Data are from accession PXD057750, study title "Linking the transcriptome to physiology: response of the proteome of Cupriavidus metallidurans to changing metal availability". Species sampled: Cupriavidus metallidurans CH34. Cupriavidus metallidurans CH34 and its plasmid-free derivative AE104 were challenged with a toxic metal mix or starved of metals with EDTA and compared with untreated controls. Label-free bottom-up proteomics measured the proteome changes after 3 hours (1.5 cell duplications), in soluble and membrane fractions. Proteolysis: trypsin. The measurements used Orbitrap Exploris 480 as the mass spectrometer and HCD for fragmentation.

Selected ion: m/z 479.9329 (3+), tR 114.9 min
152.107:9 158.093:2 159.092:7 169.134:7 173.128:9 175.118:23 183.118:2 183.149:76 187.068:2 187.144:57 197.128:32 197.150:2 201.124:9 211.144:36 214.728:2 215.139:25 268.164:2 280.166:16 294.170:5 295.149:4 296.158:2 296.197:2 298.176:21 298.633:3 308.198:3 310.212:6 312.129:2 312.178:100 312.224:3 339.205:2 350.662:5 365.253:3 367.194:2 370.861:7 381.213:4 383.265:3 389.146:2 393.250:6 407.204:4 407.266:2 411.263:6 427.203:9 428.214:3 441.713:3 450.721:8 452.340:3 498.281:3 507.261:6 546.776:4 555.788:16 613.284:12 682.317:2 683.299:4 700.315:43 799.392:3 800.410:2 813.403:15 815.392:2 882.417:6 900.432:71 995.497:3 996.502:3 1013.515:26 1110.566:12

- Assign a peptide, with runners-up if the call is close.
  LTLPLSLSWDHR, very high

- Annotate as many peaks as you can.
  158.093 y_1-NH3
159.092 imm. W
173.128 internal-LS-CO
175.118 y_1
183.149 internal-LP-CO
187.144 a_2
197.128 b_2-H2O
201.124 internal-LS
211.144 internal-LP
215.139 b_2
280.166 internal-PLS-H2O
295.149 y_2-NH3
298.176 internal-PLS
298.633 y_4-NH3++
310.212 b_3-H2O
312.178 y_2
350.662 y_5++
370.861 y_9+++
389.146 internal-SWD
407.204 y_6++
407.266 b_4-H2O
411.263 internal-LPLS
427.203 y_3
441.713 y_7-H2O++
450.721 y_7++
507.261 y_8++
555.788 y_9++
613.284 y_4
700.315 y_5
813.403 y_6
882.417 y_7-H2O
900.432 y_7
995.497 y_8-H2O
996.502 y_8-H2O M+1
1013.515 y_8
1110.566 y_9